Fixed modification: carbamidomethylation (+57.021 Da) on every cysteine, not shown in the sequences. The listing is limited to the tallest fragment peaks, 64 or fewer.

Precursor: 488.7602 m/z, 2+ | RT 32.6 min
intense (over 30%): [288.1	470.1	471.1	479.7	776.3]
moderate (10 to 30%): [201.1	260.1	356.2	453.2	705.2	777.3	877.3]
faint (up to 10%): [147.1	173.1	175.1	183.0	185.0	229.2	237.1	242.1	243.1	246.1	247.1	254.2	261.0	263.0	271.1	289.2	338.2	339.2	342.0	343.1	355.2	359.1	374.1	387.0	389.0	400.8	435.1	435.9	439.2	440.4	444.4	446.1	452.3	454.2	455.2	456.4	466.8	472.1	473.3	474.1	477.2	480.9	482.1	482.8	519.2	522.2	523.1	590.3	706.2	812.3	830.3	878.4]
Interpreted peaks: y(1) at 147.1; a(2) at 173.1; b(2)-H2O at 183.0; b(2) at 201.1; y(2)-H2O at 242.1; y(2) at 260.1; b(4) at 387.0; parent-H2O^2 at 479.7; y(4) at 519.2; y(5) at 590.3; y(6) at 705.2; y(6) 13C at 706.2; y(7) at 776.3; y(7) 13C at 777.3; b(8)-H2O at 812.3; b(8) at 830.3; y(8) at 877.3; y(8) 13C at 878.4
Interpretation: VTADACVIK [99%]
Modified residues: only the fixed ones
Elemental formula: C41H73N11O14S
Calculated monoisotopic mass: 975.5059 Da
Intensity explained: 51%
Bond coverage: 7 of 8
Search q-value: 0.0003
From protein: Probable hypoxanthine oxidase XdhD (xdhD, Q8XD64)
Observed mass: 975.506 Da
Order not fixed by the main ion series: C6-V7

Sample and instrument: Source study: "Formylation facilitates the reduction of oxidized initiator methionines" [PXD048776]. Source species: Escherichia coli. Experimental condition: method: C18 nanoLC, Orbitrap Fusion Lumos, positive mode, DDA CID. Digested with trypsin. Precursors were fragmented using CID. Fragments were measured at unit resolution, so match them within 0.5 m/z.